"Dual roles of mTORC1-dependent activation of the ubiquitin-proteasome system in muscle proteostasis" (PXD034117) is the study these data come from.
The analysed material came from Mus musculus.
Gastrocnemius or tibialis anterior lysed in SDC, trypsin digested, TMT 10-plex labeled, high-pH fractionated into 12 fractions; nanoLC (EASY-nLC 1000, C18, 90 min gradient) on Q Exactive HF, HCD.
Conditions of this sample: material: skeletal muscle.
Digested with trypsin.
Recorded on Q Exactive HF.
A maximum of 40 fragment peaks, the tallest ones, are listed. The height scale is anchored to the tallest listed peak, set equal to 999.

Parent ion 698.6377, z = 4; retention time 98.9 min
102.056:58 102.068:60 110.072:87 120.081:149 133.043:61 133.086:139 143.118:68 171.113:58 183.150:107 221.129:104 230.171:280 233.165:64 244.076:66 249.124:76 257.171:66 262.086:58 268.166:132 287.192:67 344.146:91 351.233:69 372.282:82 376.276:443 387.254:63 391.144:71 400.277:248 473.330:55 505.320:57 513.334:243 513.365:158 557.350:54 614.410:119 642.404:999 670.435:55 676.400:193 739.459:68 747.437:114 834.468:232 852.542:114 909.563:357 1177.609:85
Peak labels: 102.056 is immonium E, 110.072 is immonium H, 120.081 is immonium F, 133.043 is immonium C(cam), 143.118 is int LG-CO, 171.113 is int LG, 221.129 is int TF-CO, 230.171 is whole tag, 244.076 is int C(+57.02)T-H2O, 249.124 is int TF, 257.171 is y2++, 262.086 is int C(+57.02)T, 268.166 is int PLG, 287.192 is b1, 344.146 is int IDD, 372.282 is a2, 376.276 is y1, 400.277 is b2, 513.334 is y2, 513.365 is b3, 614.410 is a4, 642.404 is b4, 676.400 is y3, 739.459 is b5, 747.437 is y4, 834.468 is y5, 852.542 is b6, 909.563 is b7, 1177.609 is y8
Peptide: (+229.16)-GLLEPLGLAC(+57.02)TFIDDISAYHK(+229.16)
Assignment confidence: 99%
Also possible: none close
Modifications: a TMT 6/10/11-plex tag on the N-terminus, carbamidomethylation on C10 and a TMT 6/10/11-plex tag on K21; Elemental formula: C122[13C]8H205N27[15N]2O36S; Monoisotopic mass: 2790.5032 Da; Precursor mass error: +6.6 ppm; Matched intensity: 86%; Bond coverage: 13 of 20; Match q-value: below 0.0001; Source protein: Protein-arginine deiminase type-2 (Padi2, Q08642); Precursor neutral mass: 2790.522 Da